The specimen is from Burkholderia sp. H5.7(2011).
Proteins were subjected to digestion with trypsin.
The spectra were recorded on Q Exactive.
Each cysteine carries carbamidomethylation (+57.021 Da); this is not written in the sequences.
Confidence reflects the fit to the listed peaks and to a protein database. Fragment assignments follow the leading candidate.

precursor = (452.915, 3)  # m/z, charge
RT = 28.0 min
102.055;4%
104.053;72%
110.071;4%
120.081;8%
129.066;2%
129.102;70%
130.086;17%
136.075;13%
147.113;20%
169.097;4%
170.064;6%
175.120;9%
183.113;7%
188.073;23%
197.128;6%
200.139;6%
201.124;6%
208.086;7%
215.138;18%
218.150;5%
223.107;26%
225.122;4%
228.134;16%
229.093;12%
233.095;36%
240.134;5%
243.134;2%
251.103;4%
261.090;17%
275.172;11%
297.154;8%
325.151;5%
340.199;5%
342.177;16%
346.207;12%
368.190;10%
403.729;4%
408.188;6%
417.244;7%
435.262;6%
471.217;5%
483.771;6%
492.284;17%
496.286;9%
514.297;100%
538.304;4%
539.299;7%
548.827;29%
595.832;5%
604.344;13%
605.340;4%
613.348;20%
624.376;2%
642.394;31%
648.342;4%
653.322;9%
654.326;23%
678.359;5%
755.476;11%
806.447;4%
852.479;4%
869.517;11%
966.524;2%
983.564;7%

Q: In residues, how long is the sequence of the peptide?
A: 13 amino acid residues.

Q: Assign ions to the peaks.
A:
147.113: y1 +K
218.150: y2 +A
275.172: y3 +G
346.207: y4 +A
417.244: y5 +A
514.297: y6 +P
642.394: y7 +K
755.476: y8 +L
869.517: y9 +N
435.262: y9^2
983.564: y10 +N
492.284: y10^2
548.827: y11^2 +L
613.348: y12^2 +E
261.090: b2 +ME
129.102: y1-H2O
130.086: y1-NH3
200.139: y2-H2O
201.124: y2-NH3
483.771: y10-NH3^2
604.344: y12-H2O^2
233.095: a2
129.066: int(AG)
169.097: int(PA)
215.138: int(EL-CO)
225.122: int(EL-H2O)
228.134: int(LN)
229.093: int(NN)
240.134: int(PAA)
243.134: int(EL)
297.154: int(PAAG)
342.177: int(LNN)
368.190: int(PAAGA)
471.217: int(ELNN)
102.055: E immonium
104.053: M immonium

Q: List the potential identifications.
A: MELNNLKPAAGAK
P(correct): 99%

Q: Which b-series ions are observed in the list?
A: b2.

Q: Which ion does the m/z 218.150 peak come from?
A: The ion y2 gives the peak at m/z 218.150; it corresponds to the last 2 residues (AK), charge 1+.